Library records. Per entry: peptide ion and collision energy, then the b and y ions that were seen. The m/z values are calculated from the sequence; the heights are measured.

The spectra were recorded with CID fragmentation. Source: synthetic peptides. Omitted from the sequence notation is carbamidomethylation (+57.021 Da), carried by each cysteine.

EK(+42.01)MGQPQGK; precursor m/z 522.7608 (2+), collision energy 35
204.134 70 y2
300.155 60 b2
332.193 10 y3
373.187 20 y7++
429.246 999 y4
431.196 50 b3
458.239 20 y8++
488.217 20 b4
557.304 50 y5
614.326 370 y6
616.276 60 b5
745.366 360 y7
841.387 20 b7
898.409 20 b8

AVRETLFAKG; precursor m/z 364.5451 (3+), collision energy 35
171.113 20 b2
204.134 20 y2
211.624 240 y4++
268.166 70 y5++
275.171 150 y3
279.156 70 b5++
318.689 10 y6++
327.214 480 b3
335.698 360 b6++
409.232 40 b7++
422.240 999 y4
456.257 50 b4
461.261 220 y8++
510.795 30 y9++
535.324 60 y5
557.304 120 b5
670.388 110 b6

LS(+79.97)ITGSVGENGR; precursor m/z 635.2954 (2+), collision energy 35
232.140 50 y2
281.090 50 b2
346.183 180 y3
388.188 20 y8++
394.174 20 b3
438.712 50 y9++
475.226 160 y4
495.221 70 b4
532.247 999 y5
552.243 30 b5
631.316 20 y6
718.348 180 y7
738.343 40 b7
775.369 519 y8
876.417 410 y9
924.407 30 b9
989.501 80 y10
1038.450 10 b10
1095.472 20 b11